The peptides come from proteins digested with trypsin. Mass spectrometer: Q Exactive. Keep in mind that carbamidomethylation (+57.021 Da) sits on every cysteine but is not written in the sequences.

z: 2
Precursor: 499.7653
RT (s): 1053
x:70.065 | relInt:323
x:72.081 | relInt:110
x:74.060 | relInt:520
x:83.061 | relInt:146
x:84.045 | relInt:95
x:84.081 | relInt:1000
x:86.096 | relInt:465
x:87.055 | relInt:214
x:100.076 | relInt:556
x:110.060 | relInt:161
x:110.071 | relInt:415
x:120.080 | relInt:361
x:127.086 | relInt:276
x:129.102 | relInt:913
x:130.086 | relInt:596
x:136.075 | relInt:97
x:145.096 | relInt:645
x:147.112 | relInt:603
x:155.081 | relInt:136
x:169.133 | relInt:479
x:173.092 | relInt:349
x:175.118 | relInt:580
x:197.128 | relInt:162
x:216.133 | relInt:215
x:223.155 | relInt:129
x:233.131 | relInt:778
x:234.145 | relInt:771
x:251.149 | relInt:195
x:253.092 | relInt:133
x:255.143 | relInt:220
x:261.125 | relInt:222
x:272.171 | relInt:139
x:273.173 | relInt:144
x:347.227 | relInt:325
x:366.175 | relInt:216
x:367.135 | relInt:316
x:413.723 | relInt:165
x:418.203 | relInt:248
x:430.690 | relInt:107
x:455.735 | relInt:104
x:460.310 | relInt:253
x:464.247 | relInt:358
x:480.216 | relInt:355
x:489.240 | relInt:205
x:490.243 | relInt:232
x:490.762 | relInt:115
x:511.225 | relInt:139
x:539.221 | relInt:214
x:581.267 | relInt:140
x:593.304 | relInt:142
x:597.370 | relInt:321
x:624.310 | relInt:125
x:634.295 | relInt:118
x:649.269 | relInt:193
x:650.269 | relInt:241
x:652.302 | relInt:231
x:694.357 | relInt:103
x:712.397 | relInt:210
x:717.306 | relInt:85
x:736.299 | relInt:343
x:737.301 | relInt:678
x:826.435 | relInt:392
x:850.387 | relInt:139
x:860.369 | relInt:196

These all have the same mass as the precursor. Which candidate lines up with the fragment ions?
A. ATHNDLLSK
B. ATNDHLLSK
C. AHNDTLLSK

Option B: ATNDHLLSK. The b and y ion matches total 10 for A, 12 for B and 7 for C.

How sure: near certain, 99%
Annotated peaks:
- 74.060: immonium T
- 84.081: immonium K-NH3
- 86.096: immonium L/I
- 87.055: immonium N
- 110.071: immonium H
- 129.102: y1-H2O
- 130.086: y1-NH3
- 145.096: a2
- 147.112: y1
- 155.081: b2-H2O
- 173.092: b2
- 216.133: y2-H2O
- 234.145: y2
- 347.227: y3
- 366.175: int. DHL
- 367.135: int. NDH
- 413.723: y7++
- 418.203: b8-NH3++
- 455.735: y8-NH3++
- 460.310: y4
- 464.247: y8++
- 480.216: int. NDHL
- 490.762: precursor-H2O++
- 511.225: a5
- 539.221: b5
- 597.370: y5
- 624.310: a6
- 634.295: b6-H2O
- 652.302: b6
- 712.397: y6
- 826.435: y7